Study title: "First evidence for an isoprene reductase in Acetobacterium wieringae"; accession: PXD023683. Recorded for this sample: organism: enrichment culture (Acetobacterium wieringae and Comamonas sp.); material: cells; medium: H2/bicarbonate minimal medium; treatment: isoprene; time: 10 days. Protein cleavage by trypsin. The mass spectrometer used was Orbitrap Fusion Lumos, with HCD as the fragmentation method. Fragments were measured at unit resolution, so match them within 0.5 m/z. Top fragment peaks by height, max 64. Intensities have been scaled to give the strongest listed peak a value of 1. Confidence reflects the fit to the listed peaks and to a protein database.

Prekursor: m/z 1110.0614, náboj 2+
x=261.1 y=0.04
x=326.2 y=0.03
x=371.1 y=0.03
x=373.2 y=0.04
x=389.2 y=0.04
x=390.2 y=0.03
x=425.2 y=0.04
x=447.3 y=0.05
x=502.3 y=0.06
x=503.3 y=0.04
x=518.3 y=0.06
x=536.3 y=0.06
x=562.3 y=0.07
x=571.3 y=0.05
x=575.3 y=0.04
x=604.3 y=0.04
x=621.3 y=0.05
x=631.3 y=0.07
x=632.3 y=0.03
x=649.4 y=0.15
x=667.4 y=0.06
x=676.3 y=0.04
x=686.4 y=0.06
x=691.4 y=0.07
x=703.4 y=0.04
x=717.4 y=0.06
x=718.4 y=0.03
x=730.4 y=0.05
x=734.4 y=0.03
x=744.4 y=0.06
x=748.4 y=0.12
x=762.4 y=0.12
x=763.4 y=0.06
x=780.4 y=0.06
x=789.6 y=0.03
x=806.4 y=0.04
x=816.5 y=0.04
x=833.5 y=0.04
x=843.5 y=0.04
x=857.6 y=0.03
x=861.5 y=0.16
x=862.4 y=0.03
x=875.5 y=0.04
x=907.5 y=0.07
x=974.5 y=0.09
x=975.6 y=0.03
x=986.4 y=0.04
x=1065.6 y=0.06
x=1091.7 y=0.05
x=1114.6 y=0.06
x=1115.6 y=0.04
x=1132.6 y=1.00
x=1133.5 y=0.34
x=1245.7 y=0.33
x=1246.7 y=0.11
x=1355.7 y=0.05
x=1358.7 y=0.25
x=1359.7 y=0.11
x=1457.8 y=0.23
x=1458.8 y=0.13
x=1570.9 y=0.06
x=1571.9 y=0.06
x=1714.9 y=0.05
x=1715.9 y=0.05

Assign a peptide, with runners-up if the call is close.
LSGDEFIVLLPQTDEDQTAK [99%]

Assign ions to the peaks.
y4: 447.3
y5: 562.3
y6: 691.4
y7: 806.4
y8: 907.5
y10: 1132.6
y11: 1245.7
y12: 1358.7
y13: 1457.8
y14: 1570.9
b4: 373.2
b5: 502.3
b6: 649.4
b7: 762.4
b8: 861.5
b9: 974.5
y10-H2O: 1114.6
b6-H2O: 631.3
b7-H2O: 744.4
b8-H2O: 843.5
a6: 621.3
a7: 734.4
a8: 833.5
b7 isotope: 763.4
b8 isotope: 862.4
b9 isotope: 975.6
y10 isotope: 1133.5
y11 isotope: 1246.7
y12 isotope: 1359.7
y13 isotope: 1458.8
y14 isotope: 1571.9